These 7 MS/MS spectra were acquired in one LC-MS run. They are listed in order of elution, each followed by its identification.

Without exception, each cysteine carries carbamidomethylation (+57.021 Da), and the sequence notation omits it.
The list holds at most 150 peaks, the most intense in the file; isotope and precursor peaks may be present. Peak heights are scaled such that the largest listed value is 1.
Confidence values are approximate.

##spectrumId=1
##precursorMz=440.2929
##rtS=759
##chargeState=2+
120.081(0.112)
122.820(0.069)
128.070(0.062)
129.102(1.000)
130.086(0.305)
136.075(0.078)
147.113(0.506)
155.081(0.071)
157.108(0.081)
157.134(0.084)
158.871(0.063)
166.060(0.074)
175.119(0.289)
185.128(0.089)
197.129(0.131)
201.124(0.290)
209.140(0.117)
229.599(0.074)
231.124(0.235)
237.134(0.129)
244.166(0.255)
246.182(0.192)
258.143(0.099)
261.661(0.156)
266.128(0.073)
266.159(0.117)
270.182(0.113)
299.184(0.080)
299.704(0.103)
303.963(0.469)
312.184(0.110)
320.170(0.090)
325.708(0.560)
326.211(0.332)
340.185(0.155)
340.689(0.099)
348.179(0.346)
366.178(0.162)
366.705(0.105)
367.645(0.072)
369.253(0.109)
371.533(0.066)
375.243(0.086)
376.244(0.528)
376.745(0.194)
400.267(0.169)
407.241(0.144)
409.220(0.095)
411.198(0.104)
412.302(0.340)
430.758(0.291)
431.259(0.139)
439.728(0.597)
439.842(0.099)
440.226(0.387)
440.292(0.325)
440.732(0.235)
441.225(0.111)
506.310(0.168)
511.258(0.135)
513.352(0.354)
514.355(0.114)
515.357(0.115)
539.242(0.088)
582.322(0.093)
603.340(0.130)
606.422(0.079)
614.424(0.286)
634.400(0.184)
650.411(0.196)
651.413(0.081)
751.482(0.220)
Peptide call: KHVVAVVK
Assignment confidence: 95%
Intensity explained: 31%
Residues the ladder does not order: V4-V6
Marked peaks:
129.10: y1-H2O
130.09: y1-NH3
147.11: y1
246.18: y2
266.16: b2
270.18: internal VVA
376.24: y7(2+)
376.75: y7(2+)+i
407.24: internal HVVA
440.29: prec(2+)
515.36: y5
614.42: y6
634.40: b6
751.48: y7

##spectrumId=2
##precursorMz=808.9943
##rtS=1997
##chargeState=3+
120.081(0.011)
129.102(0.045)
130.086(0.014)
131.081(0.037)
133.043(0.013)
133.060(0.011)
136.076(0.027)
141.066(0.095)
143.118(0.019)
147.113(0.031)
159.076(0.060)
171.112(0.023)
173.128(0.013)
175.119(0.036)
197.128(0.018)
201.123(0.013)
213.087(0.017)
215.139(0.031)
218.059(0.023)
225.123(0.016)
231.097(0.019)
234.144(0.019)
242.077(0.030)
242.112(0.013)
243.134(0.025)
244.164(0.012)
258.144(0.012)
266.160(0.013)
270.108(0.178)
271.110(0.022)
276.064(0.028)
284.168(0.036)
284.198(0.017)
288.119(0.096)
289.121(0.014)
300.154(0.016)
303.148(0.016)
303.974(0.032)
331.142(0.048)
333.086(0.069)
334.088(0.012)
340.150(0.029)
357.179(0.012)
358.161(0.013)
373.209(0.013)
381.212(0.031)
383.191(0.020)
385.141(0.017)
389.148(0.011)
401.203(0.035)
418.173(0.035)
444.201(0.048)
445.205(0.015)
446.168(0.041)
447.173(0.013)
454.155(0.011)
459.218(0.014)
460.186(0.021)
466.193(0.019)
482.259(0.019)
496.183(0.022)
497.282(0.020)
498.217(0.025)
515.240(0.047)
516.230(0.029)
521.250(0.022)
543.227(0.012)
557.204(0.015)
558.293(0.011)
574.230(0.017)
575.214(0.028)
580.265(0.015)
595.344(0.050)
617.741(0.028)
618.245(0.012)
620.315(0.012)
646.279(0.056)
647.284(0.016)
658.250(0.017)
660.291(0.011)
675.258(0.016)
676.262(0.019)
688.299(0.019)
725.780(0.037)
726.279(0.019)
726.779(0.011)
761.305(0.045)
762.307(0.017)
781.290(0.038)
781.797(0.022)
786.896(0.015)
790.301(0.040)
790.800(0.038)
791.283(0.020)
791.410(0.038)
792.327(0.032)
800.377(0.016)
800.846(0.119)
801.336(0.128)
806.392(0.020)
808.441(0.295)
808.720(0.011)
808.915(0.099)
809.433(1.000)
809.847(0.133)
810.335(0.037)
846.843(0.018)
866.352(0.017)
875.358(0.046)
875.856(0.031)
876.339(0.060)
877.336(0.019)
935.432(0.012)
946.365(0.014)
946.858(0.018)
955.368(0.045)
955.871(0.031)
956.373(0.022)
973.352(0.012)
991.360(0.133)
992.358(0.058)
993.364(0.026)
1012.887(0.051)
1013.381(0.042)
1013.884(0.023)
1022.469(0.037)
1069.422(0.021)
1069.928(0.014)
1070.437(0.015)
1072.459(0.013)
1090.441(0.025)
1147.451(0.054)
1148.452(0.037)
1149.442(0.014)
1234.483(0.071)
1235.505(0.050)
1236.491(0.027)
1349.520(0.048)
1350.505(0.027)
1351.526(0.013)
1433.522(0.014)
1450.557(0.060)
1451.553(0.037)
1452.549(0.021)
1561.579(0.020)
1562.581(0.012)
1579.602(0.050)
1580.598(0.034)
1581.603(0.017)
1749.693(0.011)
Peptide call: GTELDCGIETDSGVDDDMACHK
Assignment confidence: 99%
Intensity explained: 52%
Residues the ladder does not order: G1-T2
Marked peaks:
129.10: y1-H2O
130.09: y1-NH3
131.08: a2
133.04: imm C(cam)
141.07: b2-H2O
143.12: internal GI-CO
147.11: y1
159.08: b2
171.11: internal GI
213.09: internal TE-H2O
215.14: internal EL-CO
218.06: internal CG
225.12: internal EL-H2O
231.10: internal TE
243.13: internal EL
266.16: y2-H2O
270.11: b3-H2O
271.11: b3-H2O+i
276.06: internal DC
284.17: y2
288.12: b3
289.12: b3+i
300.15: internal GIE
331.14: internal CGI
333.09: internal DCG
334.09: internal DCG+i
340.15: internal ELD-H2O
358.16: internal ELD
373.21: a4
383.19: b4-H2O
389.15: internal LDC
401.20: b4
444.20: y3
445.21: y3+i
446.17: internal LDCG
447.17: internal LDCG+i
460.19: internal CGIE
496.18: y8(2+)
498.22: b5-H2O
515.24: y4
516.23: b5
574.23: y10(2+)
617.74: y11(2+)
618.25: y11(2+)+i
646.28: y5
647.28: y5+i
658.25: b6-H2O
675.26: y12(2+)
676.26: b6
725.78: y13(2+)
726.28: y13(2+)+i
726.78: y13(2+)+2i
761.31: y6
762.31: y6+i
781.29: y14-H2O(2+)
781.80: y14-H2O(2+)+i
790.30: y14(2+)
790.80: y14(2+)+i
846.84: y15(2+)
866.35: y16-H2O(2+)
875.36: y16(2+)
875.86: y16(2+)+i
876.34: y7
877.34: y7+i
946.37: y17-H2O(2+)
955.37: y17(2+)
955.87: y17(2+)+i
956.37: y17(2+)+2i
973.35: y8-H2O
991.36: y8
992.36: y8+i
993.36: y8+2i
1012.89: y18(2+)
1013.38: y18(2+)+i
1013.88: y18(2+)+2i
1069.42: y19(2+)
1069.93: y19(2+)+i
1070.44: y19(2+)+2i
1090.44: y9
1147.45: y10
1148.45: y10+i
1234.48: y11
1349.52: y12
1433.52: y13-NH3
1450.56: y13
1451.55: y13+i
1452.55: y13+2i
1561.58: y14-H2O
1562.58: y14-H2O+i
1579.60: y14
1580.60: y14+i
1581.60: y14+2i
1749.69: y16

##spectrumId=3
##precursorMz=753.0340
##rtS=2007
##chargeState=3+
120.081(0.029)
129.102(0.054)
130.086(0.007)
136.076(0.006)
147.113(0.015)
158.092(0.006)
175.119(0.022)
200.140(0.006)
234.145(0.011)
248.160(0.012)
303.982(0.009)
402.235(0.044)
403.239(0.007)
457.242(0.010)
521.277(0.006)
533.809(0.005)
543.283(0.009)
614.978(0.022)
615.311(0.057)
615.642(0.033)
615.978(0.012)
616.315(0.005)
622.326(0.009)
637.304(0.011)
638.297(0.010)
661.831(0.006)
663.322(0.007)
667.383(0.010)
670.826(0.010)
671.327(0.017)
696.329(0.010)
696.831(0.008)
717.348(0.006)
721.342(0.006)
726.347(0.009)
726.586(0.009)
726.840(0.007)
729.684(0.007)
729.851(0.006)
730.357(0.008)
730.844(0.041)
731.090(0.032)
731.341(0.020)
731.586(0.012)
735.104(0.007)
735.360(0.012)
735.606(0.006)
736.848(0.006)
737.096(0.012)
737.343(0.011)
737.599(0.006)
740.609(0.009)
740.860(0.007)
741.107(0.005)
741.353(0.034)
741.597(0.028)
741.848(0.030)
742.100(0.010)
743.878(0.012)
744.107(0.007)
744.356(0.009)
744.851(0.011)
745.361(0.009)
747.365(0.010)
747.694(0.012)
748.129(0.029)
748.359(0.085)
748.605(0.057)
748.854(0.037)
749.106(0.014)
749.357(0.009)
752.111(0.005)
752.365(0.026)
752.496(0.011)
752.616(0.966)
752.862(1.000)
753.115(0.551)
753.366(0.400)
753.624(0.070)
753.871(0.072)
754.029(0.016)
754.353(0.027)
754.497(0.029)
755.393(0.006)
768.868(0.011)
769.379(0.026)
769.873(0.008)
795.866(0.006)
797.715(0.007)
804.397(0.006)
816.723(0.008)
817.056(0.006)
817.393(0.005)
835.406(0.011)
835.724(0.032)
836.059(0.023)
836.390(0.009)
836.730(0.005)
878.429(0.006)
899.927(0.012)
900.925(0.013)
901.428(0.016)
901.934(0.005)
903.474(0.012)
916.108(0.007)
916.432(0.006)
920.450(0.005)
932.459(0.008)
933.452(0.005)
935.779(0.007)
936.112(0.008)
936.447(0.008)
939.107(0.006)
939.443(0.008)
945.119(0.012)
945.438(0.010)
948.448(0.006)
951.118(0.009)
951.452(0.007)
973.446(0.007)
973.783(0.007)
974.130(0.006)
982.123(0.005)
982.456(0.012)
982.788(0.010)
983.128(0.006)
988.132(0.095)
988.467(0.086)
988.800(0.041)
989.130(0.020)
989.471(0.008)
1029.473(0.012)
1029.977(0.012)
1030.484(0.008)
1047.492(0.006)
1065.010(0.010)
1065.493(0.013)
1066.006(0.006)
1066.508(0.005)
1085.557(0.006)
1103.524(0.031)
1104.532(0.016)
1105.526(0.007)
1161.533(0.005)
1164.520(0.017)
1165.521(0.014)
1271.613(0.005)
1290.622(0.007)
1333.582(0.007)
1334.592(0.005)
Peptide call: KAAGEPIKEGDNDYFTCITK
Assignment confidence: 99%
Intensity explained: 7%
Residues the ladder does not order: A3-E5, P6-I7, K8-E9, G10-D11, C17-I18
Marked peaks:
120.08: imm F
129.10: y1-H2O
130.09: y1-NH3
136.08: imm Y
147.11: y1
200.14: b2
248.16: y2
457.24: b5
521.28: y4
622.33: y5
663.32: b13(2+)
667.38: b7
744.85: b14(2+)
747.37: prec-NH3(3+)
747.69: prec-NH3(3+)+i
769.38: y6
795.87: y13(2+)
900.93: y15(2+)
901.43: y15(2+)+i
901.93: y15(2+)+2i
932.46: y7
1029.47: y18(2+)
1029.98: y18(2+)+i
1030.48: y18(2+)+2i
1047.49: y8
1065.01: y19(2+)
1161.53: y9
1333.58: y11
1334.59: y11+i

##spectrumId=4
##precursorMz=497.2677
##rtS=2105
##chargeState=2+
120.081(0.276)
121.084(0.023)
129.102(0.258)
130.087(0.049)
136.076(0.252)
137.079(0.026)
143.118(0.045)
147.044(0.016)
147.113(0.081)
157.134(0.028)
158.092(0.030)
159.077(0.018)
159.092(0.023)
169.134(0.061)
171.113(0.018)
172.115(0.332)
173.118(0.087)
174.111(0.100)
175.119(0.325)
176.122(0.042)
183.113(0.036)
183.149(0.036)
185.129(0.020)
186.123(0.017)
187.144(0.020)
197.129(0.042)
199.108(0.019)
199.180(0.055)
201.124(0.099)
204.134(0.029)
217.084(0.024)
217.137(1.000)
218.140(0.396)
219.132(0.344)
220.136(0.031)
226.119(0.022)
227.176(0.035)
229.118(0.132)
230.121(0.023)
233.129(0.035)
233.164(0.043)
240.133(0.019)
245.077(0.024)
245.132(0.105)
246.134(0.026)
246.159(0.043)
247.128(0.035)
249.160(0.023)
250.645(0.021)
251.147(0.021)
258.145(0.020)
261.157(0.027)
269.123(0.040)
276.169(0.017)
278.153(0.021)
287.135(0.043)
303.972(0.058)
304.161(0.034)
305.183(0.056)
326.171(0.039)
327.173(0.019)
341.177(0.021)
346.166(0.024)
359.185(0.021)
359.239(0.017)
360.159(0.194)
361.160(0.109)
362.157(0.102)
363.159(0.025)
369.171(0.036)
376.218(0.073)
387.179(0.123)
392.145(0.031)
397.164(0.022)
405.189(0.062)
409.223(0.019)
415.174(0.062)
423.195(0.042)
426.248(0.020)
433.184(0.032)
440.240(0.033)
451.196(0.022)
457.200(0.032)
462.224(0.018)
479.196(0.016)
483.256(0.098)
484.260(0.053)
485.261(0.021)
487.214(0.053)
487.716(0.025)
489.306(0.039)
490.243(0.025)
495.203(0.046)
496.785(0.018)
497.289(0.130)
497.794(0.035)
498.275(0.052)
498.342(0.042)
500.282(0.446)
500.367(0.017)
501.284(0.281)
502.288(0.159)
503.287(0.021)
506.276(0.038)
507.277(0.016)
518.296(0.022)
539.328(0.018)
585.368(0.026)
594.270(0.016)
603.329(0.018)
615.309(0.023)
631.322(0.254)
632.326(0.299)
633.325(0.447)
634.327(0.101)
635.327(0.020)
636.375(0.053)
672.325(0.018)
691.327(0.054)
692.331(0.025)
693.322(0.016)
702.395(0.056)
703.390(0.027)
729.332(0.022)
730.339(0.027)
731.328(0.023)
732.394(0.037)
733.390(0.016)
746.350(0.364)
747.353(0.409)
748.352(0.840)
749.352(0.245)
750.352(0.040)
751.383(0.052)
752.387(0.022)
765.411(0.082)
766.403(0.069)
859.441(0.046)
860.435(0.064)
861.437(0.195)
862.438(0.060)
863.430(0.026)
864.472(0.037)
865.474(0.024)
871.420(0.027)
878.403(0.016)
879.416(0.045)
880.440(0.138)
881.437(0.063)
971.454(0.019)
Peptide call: IDEFLATGK
Assignment confidence: 90%
Intensity explained: 12%
Residues the ladder does not order: none
Marked peaks:
120.08: imm F
121.08: imm F+i
129.10: y1-H2O
130.09: y1-NH3
147.11: y1
186.12: y2-H2O
201.12: a2
204.13: y2
229.12: b2
230.12: b2+i
305.18: y3
376.22: y4
487.21: b4-H2O
489.31: y5
636.38: y6
765.41: y7
880.44: y8
881.44: y8+i
Probable co-eluting peptide: MIDMPVER (2+, m/z 495.74): y1 175.12, b2 245.13, y2 304.16, b3 360.16, y4 500.28, y5 631.32, y6 746.35

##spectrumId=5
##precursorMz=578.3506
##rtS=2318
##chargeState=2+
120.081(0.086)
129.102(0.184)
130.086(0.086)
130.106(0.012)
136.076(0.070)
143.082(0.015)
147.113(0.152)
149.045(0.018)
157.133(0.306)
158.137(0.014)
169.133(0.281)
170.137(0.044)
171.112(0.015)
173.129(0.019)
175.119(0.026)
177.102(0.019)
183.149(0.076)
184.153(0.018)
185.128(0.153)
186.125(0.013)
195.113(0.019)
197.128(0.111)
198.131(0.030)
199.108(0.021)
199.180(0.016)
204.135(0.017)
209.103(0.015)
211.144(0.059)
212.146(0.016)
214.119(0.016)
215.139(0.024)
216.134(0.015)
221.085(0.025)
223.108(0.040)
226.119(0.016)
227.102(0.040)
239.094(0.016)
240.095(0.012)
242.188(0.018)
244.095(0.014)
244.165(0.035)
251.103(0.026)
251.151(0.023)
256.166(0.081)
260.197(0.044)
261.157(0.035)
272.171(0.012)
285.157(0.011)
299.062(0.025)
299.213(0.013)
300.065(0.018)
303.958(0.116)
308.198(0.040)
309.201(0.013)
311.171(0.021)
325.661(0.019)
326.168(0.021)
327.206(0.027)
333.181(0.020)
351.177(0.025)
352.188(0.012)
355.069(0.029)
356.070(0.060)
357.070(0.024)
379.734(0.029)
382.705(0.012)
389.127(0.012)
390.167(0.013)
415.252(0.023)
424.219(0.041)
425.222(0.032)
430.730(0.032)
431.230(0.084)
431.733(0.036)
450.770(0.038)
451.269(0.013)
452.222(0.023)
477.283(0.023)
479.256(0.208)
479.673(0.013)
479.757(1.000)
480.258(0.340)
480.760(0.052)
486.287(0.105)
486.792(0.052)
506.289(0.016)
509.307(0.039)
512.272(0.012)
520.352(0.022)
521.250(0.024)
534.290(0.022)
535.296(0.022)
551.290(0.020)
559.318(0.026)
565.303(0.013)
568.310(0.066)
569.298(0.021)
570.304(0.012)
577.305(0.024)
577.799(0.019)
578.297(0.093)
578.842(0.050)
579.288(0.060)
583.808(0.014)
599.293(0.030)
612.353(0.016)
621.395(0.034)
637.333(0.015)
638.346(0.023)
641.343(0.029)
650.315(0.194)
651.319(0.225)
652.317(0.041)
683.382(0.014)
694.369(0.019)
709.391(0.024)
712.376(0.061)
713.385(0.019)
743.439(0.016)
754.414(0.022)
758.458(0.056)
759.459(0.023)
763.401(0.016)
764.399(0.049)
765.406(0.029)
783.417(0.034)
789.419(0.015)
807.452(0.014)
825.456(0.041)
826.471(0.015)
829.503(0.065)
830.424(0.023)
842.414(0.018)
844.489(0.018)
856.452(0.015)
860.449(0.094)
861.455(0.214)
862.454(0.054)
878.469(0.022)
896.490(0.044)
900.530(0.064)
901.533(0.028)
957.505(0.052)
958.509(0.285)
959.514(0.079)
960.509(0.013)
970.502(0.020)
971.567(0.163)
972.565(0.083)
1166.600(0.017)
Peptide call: AIAAAHTFLLK
Assignment confidence: 99%
Intensity explained: 26%
Residues the ladder does not order: A1-I2
Marked peaks:
120.08: imm F
129.10: y1-H2O
130.09: y1-NH3
130.11: y1-H2O+i
147.11: y1
157.13: a2
158.14: a2+i
185.13: b2
214.12: internal AAA
242.19: y2-H2O
256.17: b3
260.20: y2
327.21: b4
351.18: internal AAAH
379.73: y6(2+)
415.25: y7(2+)
450.77: y8(2+)
451.27: y8(2+)+i
477.28: y9-H2O(2+)
486.29: y9(2+)
486.79: y9(2+)+i
520.35: y4
535.30: b6
621.40: y5
758.46: y6
759.46: y6+i
783.42: b8
829.50: y7
896.49: b9
900.53: y8
901.53: y8+i
971.57: y9
972.57: y9+i
Probable co-eluting peptide: KNPEVPVNFAEFSKK (3+, m/z 578.65): y4 509.31, b5 568.31, y6 709.39, y7 856.45, b8 878.47, y8 970.50

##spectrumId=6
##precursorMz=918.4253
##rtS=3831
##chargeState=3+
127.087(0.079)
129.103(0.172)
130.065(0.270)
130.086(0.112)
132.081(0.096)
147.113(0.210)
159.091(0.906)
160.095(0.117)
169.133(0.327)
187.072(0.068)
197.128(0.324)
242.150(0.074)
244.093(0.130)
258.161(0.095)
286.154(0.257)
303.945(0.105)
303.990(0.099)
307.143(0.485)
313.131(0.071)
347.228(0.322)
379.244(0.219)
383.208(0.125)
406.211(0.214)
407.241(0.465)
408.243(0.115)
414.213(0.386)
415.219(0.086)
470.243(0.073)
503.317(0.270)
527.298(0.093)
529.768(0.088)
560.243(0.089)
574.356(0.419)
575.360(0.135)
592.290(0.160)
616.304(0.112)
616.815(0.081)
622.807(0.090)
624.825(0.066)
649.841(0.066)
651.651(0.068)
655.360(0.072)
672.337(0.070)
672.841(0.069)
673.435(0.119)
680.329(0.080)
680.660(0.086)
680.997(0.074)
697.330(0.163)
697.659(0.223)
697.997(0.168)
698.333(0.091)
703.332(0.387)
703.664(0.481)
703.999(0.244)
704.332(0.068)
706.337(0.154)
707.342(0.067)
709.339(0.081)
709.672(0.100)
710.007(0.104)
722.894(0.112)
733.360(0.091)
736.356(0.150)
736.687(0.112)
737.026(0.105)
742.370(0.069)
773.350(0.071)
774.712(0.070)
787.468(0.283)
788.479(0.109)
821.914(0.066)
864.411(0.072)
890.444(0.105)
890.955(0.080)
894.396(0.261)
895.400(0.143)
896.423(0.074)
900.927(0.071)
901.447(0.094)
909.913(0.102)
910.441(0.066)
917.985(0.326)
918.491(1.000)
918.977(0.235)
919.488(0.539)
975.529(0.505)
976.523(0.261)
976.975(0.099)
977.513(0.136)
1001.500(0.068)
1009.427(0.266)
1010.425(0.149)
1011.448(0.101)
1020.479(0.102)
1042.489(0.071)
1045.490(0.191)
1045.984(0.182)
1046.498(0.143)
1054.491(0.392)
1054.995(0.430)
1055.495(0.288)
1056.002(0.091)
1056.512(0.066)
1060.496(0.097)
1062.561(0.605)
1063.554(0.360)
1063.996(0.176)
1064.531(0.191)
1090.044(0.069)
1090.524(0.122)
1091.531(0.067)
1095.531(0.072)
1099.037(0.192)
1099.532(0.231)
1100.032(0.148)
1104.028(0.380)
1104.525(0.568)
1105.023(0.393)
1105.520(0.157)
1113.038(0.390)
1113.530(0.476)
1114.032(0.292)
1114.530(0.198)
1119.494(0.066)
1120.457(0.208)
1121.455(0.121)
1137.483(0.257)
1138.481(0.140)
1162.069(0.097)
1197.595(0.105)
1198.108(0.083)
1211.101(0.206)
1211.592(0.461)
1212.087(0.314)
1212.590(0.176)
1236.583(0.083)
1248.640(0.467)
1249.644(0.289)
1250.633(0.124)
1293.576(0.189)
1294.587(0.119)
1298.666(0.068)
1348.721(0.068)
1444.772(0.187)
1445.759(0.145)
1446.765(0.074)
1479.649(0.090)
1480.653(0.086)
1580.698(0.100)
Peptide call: VWQIQSCSALTGEGVQDGMNWVCK
Assignment confidence: 99%
Intensity explained: 22%
Residues the ladder does not order: V1-W2, S6-A9, G12-E13, G14-V15, G18-M19
Marked peaks:
129.10: y1-H2O
130.09: y1-NH3
147.11: y1
159.09: imm W
160.10: imm W+i
244.09: internal GEG
258.16: a2
286.15: b2
307.14: y2
406.21: y3
414.21: b3
415.22: b3+i
527.30: b4
560.24: y9-H2O(2+)
592.29: y4
655.36: b5
706.34: y5
707.34: y5+i
894.40: y7
895.40: y7+i
1009.43: y8
1010.43: y8+i
1042.49: b9-H2O
1060.50: b9
1120.46: y9-NH3
1121.46: y9-NH3+i
1137.48: y9
1138.48: y9+i
1293.58: y11
1294.59: y11+i
1479.65: y13
1480.65: y13+i
1580.70: y14
Probable co-eluting peptide: LGVHPLSCHGWVLGEHGDSSVPVWSGMNVAGVSLK (4+, m/z 917.96): y3 347.23, b4 407.24, y5 503.32, y6 574.36, y8 787.47, y10 975.53, b9 1001.50, y11 1062.56, y12 1248.64, y14 1444.77

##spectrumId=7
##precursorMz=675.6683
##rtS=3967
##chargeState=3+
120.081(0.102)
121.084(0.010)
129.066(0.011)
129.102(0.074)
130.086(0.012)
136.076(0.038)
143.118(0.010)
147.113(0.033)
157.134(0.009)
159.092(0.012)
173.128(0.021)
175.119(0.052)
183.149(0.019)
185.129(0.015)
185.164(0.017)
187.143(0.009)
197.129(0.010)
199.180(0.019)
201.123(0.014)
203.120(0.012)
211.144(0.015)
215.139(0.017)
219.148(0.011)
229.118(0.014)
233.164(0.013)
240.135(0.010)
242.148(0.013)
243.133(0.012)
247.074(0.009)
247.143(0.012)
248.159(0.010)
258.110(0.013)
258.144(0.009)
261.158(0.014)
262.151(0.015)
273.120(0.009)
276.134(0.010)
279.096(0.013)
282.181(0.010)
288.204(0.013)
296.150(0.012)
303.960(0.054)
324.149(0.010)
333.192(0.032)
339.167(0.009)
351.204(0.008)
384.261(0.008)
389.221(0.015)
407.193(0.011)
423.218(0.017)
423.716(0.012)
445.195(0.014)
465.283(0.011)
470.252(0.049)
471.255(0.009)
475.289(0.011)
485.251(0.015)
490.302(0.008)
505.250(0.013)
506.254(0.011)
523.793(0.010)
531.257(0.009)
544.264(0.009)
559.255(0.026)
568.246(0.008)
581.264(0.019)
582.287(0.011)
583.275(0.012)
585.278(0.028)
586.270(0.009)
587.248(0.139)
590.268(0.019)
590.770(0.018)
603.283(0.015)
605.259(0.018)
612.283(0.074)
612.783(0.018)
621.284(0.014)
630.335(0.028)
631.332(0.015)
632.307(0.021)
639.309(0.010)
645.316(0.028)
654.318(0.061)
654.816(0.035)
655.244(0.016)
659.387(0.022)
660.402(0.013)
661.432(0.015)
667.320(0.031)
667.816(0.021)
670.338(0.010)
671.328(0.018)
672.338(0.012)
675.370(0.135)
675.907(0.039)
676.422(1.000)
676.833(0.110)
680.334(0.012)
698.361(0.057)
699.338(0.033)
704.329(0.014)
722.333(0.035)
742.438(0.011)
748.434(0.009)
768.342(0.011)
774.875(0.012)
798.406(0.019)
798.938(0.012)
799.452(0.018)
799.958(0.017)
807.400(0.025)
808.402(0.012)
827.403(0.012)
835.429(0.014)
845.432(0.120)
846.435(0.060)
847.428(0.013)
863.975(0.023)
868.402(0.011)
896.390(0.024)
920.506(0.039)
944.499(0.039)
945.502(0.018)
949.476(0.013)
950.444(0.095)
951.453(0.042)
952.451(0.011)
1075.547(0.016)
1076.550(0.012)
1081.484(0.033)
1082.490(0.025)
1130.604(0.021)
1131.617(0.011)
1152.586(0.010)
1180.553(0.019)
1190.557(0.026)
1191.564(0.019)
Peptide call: KYDVDTLDMVFLDHWK
Assignment confidence: 99%
Intensity explained: 27%
Residues the ladder does not order: K1-D3, V4-D5
Marked peaks:
120.08: imm F
121.08: imm F+i
129.10: y1-H2O
130.09: y1-NH3
136.08: imm Y
147.11: y1
159.09: imm W
333.19: y2
407.19: b3
423.22: y6(2+)
423.72: y6(2+)+i
445.20: internal DTLD
470.25: y3
471.26: y3+i
568.25: y4-NH3
585.28: y4
603.28: b5-H2O
621.28: b5
698.36: y5
704.33: b6-H2O
722.33: b6
845.43: y6
846.44: y6+i
944.50: y7
945.50: y7+i
950.44: b8
951.45: b8+i
952.45: b8+2i
1075.55: y8
1076.55: y8+i
1081.48: b9
1082.49: b9+i
1180.55: b10
1190.56: y9
1191.56: y9+i

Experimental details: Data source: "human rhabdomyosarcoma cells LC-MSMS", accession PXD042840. The biological material was derived from Homo sapiens. Recorded for this sample: strain: RD cell line; EV-A71 strain H; material: cells; medium: DMEM with 2% FBS; treatment: EV-A71 infection + Pien Tze Huang; dose: 20 µg/mL Pien Tze Huang; MOI 0.01; time: 24 h. Cleavage enzyme: trypsin. For these measurements the instrument was Q Exactive HF and fragmentation was done by HCD.